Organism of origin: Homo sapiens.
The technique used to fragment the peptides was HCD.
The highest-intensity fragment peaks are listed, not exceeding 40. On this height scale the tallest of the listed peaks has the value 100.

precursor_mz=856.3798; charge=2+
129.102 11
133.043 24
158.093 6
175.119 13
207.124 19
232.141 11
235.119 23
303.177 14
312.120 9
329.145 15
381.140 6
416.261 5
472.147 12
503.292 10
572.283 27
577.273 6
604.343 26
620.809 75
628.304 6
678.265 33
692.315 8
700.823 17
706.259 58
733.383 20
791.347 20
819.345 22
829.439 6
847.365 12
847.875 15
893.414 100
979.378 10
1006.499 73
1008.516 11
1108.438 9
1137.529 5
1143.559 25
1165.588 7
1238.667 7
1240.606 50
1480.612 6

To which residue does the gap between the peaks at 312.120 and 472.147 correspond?
Gap of 160.027 observed, consistent with residue mass 160.031 for cysteine (C) with carbamidomethylation.

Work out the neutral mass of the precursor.
1710.745 Da, the result of (m/z minus 1.00728) times 2.

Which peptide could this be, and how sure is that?
[Gln->pyro-Glu]-QAEC[Carbamidomethyl]PHLC[Carbamidomethyl]ETSLAGR
Est. probability: 99%

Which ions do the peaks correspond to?
immonium C(cam) at 133.043, y(1)-NH3 at 158.093, y(1) at 175.119, int(PH-CO) at 207.124, y(2) at 232.141, int(PH) at 235.119, y(3) at 303.177, b(3) at 312.120, y(4) at 416.261, b(4) at 472.147, y(5) at 503.292, y(10) 2+ at 572.283, y(6) at 604.343, y(11) 2+ at 620.809, a(6) at 678.265, y(12)-NH3 2+ at 692.315, y(12) 2+ at 700.823, b(6) at 706.259, y(7) at 733.383, a(7) at 791.347, b(7) at 819.345, prec-H2O 2+ at 847.365, prec-NH3 2+ at 847.875, y(8) at 893.414, b(8) at 979.378, y(9) at 1006.499, y(10) at 1143.559, y(11) at 1240.606, b(13) at 1480.612

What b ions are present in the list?
b3, b4, b6, b7, b8 and b13.

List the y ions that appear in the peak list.
y1, y2, y3, y4, y5, y6, y7, y8, y9, y10, y11 and y12.